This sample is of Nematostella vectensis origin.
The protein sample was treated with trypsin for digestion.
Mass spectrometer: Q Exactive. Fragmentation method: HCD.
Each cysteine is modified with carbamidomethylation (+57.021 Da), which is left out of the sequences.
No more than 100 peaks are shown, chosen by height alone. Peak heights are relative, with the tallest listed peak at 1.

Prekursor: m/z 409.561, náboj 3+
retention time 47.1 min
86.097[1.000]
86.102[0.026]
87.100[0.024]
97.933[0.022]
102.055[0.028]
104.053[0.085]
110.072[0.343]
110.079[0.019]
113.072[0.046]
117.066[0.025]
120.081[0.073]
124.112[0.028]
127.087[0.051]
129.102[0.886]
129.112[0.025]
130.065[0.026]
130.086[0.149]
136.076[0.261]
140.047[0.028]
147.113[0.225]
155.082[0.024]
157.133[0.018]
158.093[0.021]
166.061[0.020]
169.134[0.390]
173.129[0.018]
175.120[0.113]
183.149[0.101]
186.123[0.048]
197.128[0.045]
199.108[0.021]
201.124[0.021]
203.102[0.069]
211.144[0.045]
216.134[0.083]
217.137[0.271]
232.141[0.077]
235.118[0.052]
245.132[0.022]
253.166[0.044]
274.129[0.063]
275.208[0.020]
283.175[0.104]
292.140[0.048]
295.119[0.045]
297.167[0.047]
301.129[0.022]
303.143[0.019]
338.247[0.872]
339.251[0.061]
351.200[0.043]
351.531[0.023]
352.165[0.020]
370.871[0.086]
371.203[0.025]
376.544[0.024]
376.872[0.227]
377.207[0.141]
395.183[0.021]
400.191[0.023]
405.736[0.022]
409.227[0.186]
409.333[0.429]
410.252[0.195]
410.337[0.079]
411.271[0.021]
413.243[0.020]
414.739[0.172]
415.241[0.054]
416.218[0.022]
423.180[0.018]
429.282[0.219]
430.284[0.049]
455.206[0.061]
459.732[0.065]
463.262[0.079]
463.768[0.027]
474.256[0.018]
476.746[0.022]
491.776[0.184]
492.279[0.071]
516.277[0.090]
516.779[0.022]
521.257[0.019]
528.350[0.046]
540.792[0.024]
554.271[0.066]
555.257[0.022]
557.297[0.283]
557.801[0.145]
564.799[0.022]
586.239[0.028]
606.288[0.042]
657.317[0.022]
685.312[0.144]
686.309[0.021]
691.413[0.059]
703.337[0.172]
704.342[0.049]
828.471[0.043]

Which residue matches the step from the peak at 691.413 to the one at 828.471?
They sit 137.058 apart, and that matches histidine (H) (residue mass 137.059).

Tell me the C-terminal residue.
Lysine (K)

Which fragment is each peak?
immonium L/I 86.097
y1-H2O 129.102
immonium H 110.072
y10++ 557.297
a2 217.137
immonium Y 136.076
y1 147.113
y4 429.282
y9++ 491.776
y7++ 414.739
y1-NH3 130.086
y10++ 13C 557.801
internal-PGK 283.175
immonium M 104.053
y8++ 463.262
y9++ 13C 492.279
internal-GPHY 455.206
y6 691.413
y7++ 13C 415.241
y4 13C 430.284
internal-GPH 292.140
y5 528.350
y7 828.471
y8++ 13C 463.768
b10++ 540.792
immonium L/I 13C 87.100
b2 245.132
y4-H2O 411.271
y2 275.208
internal-MGPH 423.180

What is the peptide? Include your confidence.
IMGPHYVPGKK
Confidence: 0.99
Could also be: n/a

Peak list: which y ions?
y1, y2, y4, y5, y6, y7, y8, y9 and y10.